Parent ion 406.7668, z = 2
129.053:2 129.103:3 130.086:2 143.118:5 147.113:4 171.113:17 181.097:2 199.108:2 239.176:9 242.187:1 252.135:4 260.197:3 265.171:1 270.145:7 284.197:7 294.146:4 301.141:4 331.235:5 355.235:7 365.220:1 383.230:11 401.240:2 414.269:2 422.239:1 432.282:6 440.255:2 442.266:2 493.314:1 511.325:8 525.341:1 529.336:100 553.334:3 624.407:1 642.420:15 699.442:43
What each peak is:
m/z 147.113: y(1)
m/z 260.197: y(2)
m/z 331.235: y(3)
m/z 432.282: y(4)
m/z 529.336: y(5)
m/z 265.171: y(5)^2
m/z 642.420: y(6)
m/z 699.442: y(7)
m/z 171.113: b(2)
m/z 284.197: b(3)
m/z 553.334: b(6)
m/z 129.103: y(1)-H2O
m/z 130.086: y(1)-NH3
m/z 242.187: y(2)-H2O
m/z 414.269: y(4)-H2O
m/z 511.325: y(5)-H2O
m/z 624.407: y(6)-H2O
m/z 143.118: a(2)
m/z 525.341: a(6)
m/z 181.097: PT-H2O internal
m/z 199.108: PT internal
m/z 252.135: PTA-H2O internal
m/z 270.145: PTA internal
m/z 383.230: LPTA internal
Candidate: LGLPTALK, 99%
Mods: none
Mass error: +2.8 ppm
Source protein: mRNA turnover protein 4 homolog (MRTO4, Q9UKD2)
Taxon: Homo sapiens

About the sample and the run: Organism(s): Homo sapiens. The fragments were produced by HCD.